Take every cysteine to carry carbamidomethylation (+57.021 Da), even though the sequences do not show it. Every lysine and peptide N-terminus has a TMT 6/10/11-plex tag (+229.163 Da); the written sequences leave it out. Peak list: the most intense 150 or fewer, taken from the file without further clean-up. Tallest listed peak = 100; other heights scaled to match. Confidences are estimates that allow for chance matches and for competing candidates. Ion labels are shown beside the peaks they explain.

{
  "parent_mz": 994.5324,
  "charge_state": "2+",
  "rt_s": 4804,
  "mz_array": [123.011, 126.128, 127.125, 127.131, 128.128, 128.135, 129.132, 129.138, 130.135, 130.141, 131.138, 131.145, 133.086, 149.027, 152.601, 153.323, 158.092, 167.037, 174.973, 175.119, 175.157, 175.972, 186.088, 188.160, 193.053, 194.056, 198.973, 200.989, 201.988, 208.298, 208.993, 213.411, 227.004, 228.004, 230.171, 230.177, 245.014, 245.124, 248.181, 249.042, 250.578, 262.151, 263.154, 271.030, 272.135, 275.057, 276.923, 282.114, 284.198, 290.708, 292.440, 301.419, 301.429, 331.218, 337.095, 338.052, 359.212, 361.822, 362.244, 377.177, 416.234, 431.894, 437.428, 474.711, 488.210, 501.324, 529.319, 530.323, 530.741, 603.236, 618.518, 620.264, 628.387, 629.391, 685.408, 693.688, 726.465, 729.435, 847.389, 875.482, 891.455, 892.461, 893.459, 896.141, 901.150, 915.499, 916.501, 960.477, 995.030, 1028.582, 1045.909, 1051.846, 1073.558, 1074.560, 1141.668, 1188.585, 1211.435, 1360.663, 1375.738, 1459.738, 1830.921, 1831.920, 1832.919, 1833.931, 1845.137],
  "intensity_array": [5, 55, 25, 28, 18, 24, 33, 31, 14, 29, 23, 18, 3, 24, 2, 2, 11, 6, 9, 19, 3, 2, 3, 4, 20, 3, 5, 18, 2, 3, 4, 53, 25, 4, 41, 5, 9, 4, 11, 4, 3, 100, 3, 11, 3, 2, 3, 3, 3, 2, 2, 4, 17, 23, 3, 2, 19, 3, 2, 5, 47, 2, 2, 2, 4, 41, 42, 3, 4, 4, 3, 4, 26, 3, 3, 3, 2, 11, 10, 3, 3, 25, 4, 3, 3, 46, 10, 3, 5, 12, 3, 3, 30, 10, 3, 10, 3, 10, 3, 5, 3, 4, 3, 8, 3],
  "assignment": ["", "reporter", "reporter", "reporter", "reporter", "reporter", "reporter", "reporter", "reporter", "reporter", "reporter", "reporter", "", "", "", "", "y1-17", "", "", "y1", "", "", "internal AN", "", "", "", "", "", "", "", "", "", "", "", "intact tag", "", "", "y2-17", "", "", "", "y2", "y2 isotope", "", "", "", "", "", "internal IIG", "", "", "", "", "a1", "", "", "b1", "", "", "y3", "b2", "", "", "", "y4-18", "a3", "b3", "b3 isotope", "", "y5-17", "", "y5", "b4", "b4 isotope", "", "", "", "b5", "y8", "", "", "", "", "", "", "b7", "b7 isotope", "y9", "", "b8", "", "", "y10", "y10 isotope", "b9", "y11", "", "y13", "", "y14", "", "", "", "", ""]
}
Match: EGIVTADIIGVANEDSR
Estimated confidence: very high
Competing matches: none in contention
Modifications: only the fixed ones | Molecular formula: C81[13C]4H143N22[15N]O31 | Monoisotopic mass: 1987.0425 Da | Error: +3.9 ppm | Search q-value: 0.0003 | Protein: Teneurin-1 (Tenm1, Q9WTS4) | Position in protein: 2538-2554 | Protein's organism: Mus musculus | Neutral mass: 1987.050 Da | Order not fixed by the main ion series: G10-A12, N13-E14

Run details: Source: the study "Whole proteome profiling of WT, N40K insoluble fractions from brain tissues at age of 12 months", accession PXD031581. Biological source: Mus musculus. Recorded for this sample: run type: fraction series; material: hippocampus; time: 12 months of age; extract: RIPA-insoluble fraction (8 M urea, 2% SDS); tmt mix: wild type and N40K transgenic; fraction: 34. Digestion protease: trypsin. The instrument was Q Exactive HF, and the fragmentation method was HCD.